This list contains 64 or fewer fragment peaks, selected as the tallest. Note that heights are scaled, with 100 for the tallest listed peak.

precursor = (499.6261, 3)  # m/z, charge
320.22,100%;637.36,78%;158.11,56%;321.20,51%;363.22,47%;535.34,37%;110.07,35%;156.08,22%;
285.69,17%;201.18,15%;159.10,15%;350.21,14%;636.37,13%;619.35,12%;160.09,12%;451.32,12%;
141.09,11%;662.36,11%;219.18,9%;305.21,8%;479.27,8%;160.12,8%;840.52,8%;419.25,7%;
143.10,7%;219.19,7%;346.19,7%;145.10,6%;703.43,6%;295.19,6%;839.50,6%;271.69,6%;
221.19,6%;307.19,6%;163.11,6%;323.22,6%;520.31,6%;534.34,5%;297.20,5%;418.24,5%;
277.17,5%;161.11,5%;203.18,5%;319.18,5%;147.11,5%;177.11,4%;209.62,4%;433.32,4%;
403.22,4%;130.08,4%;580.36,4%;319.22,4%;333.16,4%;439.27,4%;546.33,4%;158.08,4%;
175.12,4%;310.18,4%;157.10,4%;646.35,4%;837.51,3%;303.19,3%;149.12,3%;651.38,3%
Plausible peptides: unidentified
Neutral mass: 1495.856 Da

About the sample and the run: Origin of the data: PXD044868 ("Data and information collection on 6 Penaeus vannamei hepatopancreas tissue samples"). Biological source: Penaeus vannamei. Sample conditions: material: hepatopancreas; treatment: white spot syndrome virus infection; time: 12 h post infection. Enzyme: trypsin. Recorded on Q Exactive HF.